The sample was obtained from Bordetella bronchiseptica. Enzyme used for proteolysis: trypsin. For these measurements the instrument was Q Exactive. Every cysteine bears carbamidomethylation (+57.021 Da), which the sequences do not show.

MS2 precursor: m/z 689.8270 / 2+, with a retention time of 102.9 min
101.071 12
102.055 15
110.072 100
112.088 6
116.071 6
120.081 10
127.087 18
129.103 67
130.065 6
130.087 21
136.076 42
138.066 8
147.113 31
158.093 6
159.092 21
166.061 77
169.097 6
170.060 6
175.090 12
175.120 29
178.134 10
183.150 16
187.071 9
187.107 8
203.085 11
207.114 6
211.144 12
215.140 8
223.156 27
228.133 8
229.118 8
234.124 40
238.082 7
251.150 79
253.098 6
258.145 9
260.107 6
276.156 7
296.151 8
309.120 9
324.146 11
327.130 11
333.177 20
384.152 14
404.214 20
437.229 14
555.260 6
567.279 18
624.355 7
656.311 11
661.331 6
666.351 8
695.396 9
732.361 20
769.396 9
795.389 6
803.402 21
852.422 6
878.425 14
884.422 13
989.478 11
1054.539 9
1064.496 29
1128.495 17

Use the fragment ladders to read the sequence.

Neutral precursor mass: 1377.639 Da, from m/z 689.8270 at charge 2+.

y series (read from the C-terminus; start 19.018, water plus a proton):
y1 147.113: +128.095 = K
y2 276.156: +129.043 = E
y3 333.177: +57.021 = G
y4 404.214: +71.037 = A
y5 567.279: +163.065 = Y
y6 666.351: +99.072 = V
y7 795.389: +129.038 = E
y9 1128.495: +333.106 = a gap that may be M(+15.99) + W (this step gives no order)
The whole peptide (MH+) lies 250.15 above the last y ion, matching a gap that may be H + L/I (this step gives no order)

The b series is read from the N-terminus and starts from a proton (1.007):
b2 251.150: +250.143 = a gap that may be H + L/I (this step gives no order)
b3 437.229: +186.079 = W

Given the precursor mass, the b ion at 437.229 and the y ion at 795.389 break bonds that are 147.04 apart: M(+15.99)

From these steps alone: [250.143 Da]WM[+15.9949]EVYAGEK.

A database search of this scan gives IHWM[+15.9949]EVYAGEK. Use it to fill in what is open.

250.143 = IH (calculated 250.143)
Calculated mass 1377.639 Da; observed 1377.639 Da.

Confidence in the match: near certain, 99%
Labelled peaks: 102.055 immonium E; 110.072 immonium H; 129.103 y1-H2O; 130.087 y1-NH3; 136.076 immonium Y; 147.113 y1; 159.092 immonium W; 187.071 int GE; 223.156 a2; 229.118 int EV; 251.150 b2; 258.145 y2-H2O; 276.156 y2; 296.151 int HW-CO; 324.146 int HW; 333.177 y3; 404.214 y4; 437.229 b3; 567.279 y5; 666.351 y6; 795.389 y7; 878.425 y8-CH4SO; 1128.495 y9
Looks chimeric with: AMGEWAASQGVDR, charge 2, m/z 689.31; its peaks: 175.120 y1; 203.085 b2; 260.107 b3; 661.331 y6; 732.361 y7; 803.402 y8; 989.478 y9